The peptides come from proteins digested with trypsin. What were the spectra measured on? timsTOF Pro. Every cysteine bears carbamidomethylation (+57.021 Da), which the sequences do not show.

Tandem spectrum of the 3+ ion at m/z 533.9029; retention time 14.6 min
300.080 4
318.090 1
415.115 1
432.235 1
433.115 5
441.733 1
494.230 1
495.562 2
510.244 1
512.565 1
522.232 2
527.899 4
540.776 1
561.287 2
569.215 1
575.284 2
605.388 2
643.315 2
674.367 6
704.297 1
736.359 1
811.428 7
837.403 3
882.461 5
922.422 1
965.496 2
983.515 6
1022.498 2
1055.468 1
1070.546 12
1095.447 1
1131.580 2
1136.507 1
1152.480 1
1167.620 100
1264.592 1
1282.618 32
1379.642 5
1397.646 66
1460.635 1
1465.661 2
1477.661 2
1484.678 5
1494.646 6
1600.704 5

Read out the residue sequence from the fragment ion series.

The precursor ion (m/z 533.9029, charge 3+) has a neutral mass of 1598.687 Da.

With water plus a proton (19.018) as the starting point, the y ladder from the C-terminus reads:
y ion 432.235: +413.217 = a gap (residues unknown)
y ion 561.287: +129.052 = E
y ion 674.367: +113.080 = L/I
y ion 811.428: +137.061 = H
y ion 882.461: +71.033 = A
y ion 983.515: +101.054 = T
y ion 1070.546: +87.031 = S
y ion 1282.618: +212.072 = perhaps D + P (order unknown)
y ion 1397.646: +115.028 = D
y ion 1484.678: +87.032 = S
Gap between the last y ion and the whole peptide (MH+): 115.02 = D

The b ladder begins at 1.007 (a proton) and is read from the N-terminus:
b ion 318.090: +317.083 = a gap (residues unknown)
b ion 433.115: +115.025 = D

b 433.115 plus y 1070.546 differs from the neutral mass plus two protons by 97.04 = P

Putting the steps together: DSDDPSTAHLE<413.217>. This is not a full sequence. Any L could be I.

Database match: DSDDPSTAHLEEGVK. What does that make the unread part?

413.217 Da is EGVK, whose residues add up to 413.227.
Whole peptide: calculated 1598.706 Da, measured 1598.687.

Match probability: 0.99
Interpreted peaks: 432.235 (y4), 561.287 (y5), 674.367 (y6), 811.428 (y7), 882.461 (y8), 441.733 (y8 2+), 983.515 (y9), 1070.546 (y10), 1167.620 (y11), 1282.618 (y12), 1397.646 (y13), 1484.678 (y14), 495.562 (y14 3+), 318.090 (b3), 433.115 (b4), 965.496 (y9-H2O), 575.284 (y11-H2O 2+), 1264.592 (y12-H2O), 1379.642 (y13-H2O), 300.080 (b3-H2O), 415.115 (b4-H2O), 527.899 (precursor-H2O 3+), 494.230 (int(PSTAH))